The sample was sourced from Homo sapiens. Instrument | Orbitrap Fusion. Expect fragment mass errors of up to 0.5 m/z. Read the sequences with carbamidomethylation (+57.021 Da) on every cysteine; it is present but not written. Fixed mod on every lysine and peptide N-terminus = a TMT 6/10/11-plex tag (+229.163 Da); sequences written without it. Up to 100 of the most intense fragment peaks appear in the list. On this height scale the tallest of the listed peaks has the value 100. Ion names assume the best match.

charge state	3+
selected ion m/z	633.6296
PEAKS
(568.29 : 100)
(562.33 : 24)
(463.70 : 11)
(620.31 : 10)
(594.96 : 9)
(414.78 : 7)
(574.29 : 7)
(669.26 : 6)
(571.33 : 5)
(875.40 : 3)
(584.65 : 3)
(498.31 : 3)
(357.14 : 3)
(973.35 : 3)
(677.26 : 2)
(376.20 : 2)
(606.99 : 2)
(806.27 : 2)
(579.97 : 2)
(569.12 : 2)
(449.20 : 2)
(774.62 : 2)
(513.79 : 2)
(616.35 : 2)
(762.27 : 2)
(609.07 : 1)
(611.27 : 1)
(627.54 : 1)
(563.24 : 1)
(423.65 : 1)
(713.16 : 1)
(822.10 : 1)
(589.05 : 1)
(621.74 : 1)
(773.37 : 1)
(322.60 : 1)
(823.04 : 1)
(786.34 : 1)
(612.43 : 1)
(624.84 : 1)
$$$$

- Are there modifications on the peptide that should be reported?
  Yes, the peptide is modified: phosphorylation on S3 and phosphorylation on S5.

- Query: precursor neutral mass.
  Neutral mass = 3 × (m/z − 1.00728) = 1897.867 Da.

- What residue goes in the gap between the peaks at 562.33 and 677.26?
  The difference is 114.93, which corresponds to aspartate (D), residue mass 115.03.

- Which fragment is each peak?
  376.20,y1
562.33,y3
677.26,y4
973.35,y6
463.70,b4^2
669.26,b7^2
875.40,y6-98
357.14,b3-98^2
414.78,b4-98^2
498.31,b5-98^2
620.31,b7-98^2
563.24,y3 isotope

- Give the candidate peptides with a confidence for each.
  GKS[Phospho]DS[Phospho]EDGEK [0.99]

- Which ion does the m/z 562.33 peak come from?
  Ion y3 is the peak at m/z 562.33: the last 3 residues (GEK), charge 1+.